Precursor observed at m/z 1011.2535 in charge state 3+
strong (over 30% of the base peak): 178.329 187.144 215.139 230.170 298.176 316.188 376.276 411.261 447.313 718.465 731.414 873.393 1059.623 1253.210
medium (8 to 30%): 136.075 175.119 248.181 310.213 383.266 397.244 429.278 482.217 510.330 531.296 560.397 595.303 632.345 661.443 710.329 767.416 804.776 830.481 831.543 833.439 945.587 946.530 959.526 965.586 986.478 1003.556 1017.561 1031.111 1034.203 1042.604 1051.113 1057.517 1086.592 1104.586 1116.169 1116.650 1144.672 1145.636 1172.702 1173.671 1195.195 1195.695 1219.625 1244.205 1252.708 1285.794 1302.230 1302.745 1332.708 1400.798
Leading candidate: TLTIVDTGIGMTK[TMT6plex]ADLINNLGTIAK[TMT6plex]
Estimated confidence: 50%
Alternatives: TLTLVDTGIGMTK[TMT6plex]ADLINNLGTIAK[TMT6plex] (confidence 50%)
Measured neutral mass: 3030.739 Da
Matched peaks for the leading candidate: 376.276 is y1, 447.313 is y2, 560.397 is y3, 661.443 is y4, 718.465 is y5, 831.543 is y6, 945.587 is y7, 1059.623 is y8, 1172.702 is y9, 1285.794 is y10, 965.586 is y14++, 1031.111 is y15++, 1116.169 is y17++, 1144.672 is y18++, 1195.195 is y19++, 1252.708 is y20++, 1302.230 is y21++, 215.139 is b2, 316.188 is b3, 429.278 is b4, 1042.604 is y8-NH3, 1051.113 is y16-NH3++, 1244.205 is y20-NH3++, 1400.798 is y23-NH3++, 298.176 is b3-H2O, 411.261 is b4-H2O, 510.330 is b5-H2O, 187.144 is a2, 230.170 is whole tag, 1195.695 is y19++ 13C, 1253.210 is y20++ 13C

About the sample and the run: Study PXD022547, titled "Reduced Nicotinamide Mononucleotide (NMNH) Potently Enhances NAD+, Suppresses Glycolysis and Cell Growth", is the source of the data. The sample was taken from Homo sapiens. Proteolytic enzyme: trypsin. Note that the data were acquired on Orbitrap Fusion Lumos with HCD fragmentation.